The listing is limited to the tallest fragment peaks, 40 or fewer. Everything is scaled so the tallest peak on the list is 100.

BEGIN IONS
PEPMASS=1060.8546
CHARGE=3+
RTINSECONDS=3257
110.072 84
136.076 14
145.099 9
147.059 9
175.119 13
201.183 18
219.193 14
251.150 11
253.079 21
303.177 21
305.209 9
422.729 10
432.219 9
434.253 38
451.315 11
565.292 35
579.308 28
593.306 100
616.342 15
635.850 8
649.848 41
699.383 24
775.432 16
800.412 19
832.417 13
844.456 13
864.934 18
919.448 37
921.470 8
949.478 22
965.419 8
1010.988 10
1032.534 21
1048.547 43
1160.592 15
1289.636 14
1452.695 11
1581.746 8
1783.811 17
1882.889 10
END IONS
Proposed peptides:
1. [iTRAQ8plex]-EMPLC[Propionamide]VHLVSDEYEQLSSEALEAGR, 90%
Modified residues: an iTRAQ 8-plex tag on the N-terminus and propionamide on C5; Calculated monoisotopic mass: 3179.5422 Da; Order taken from the database: P3-L4, S10-D11, S18-E19, A20-L21, A23-G24
Fragment ions: imm(H) 110.072, imm(Y) 136.076, y1+ 175.119, internal-HL 251.150, y3+ 303.177, y4+ 432.219, b1+ 434.253, b2+ 565.292, b7++ 593.306, y6+ 616.342, b8++ 649.848, b9++ 699.383, b4+ 775.432, b11++ 800.412, y8+ 832.417, b12++ 864.934, y9+ 919.448, b5+ 949.478, b14++ 1010.988, y10+ 1032.534, b6+ 1048.547, y11+ 1160.592, y12+ 1289.636, y13+ 1452.695, y14+ 1581.746, y16+ 1783.811

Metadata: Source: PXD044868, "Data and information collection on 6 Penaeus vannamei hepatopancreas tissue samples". Taxon: Penaeus vannamei. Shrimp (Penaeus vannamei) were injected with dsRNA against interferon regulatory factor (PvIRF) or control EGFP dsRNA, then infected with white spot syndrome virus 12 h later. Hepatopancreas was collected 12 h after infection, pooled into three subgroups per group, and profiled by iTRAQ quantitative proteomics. The sample: material: hepatopancreas; treatment: white spot syndrome virus infection; time: 12 h post infection. Proteolysis: trypsin. Note that the instrument was Q Exactive HF.